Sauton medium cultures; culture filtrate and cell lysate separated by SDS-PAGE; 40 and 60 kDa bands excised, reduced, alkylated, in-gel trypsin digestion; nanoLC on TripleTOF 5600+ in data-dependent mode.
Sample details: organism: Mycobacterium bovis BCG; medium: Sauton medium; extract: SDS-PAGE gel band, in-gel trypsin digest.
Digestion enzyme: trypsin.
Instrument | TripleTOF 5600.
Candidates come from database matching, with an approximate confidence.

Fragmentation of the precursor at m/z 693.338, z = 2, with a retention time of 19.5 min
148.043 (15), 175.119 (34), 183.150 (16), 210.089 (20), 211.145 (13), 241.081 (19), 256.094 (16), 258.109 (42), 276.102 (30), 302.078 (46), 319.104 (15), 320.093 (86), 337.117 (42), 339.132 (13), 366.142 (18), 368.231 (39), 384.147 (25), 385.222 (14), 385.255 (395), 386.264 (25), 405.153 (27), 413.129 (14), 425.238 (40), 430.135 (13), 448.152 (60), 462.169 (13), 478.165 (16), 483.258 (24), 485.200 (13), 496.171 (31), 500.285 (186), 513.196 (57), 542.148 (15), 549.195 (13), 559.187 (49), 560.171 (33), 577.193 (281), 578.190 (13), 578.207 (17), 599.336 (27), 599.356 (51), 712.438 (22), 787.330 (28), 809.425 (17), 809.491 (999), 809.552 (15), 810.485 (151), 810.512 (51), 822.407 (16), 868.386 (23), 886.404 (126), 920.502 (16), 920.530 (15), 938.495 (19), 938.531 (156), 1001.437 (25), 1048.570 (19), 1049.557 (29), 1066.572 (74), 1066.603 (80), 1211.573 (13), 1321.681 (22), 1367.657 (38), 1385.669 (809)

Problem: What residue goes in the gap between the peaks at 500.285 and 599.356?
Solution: The residue mass of valine (V) is 99.068, which matches the gap of 99.071.

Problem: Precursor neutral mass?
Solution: With 1.00728 as the proton mass, (m/z − 1.00728) × 2 = 1384.661 Da.

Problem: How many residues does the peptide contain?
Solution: The peptide has 12 residues.

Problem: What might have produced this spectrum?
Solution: DGM[Oxidation]QEPLVDPLR (prob. 99%)

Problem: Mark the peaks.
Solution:
175.119 y1
183.150 internal-PL-CO
211.145 internal-PL
256.094 b3-CH4SO
258.109 internal-QE
276.102 internal-M[Oxidation]Q
302.078 b3-H2O
320.093 b3
368.231 y3-NH3
384.147 b4-CH4SO
385.255 y3
386.264 y3 13C
425.238 internal-PLVD
430.135 b4-H2O
448.152 b4
462.169 internal-GM[Oxidation]QE
483.258 y4-NH3
500.285 y4
513.196 b5-CH4SO
549.195 a5
559.187 b5-H2O
560.171 b5-NH3
577.193 b5
578.190 b5 13C
599.356 y5
712.438 y6
787.330 b7
809.491 y7
810.485 y7 13C
822.407 b8-CH4SO
868.386 b8-H2O
886.404 b8
920.530 y8-H2O
938.531 y8
1001.437 b9
1048.570 y9-H2O
1049.557 y9-NH3
1066.603 y9
1211.573 b11
1385.669 p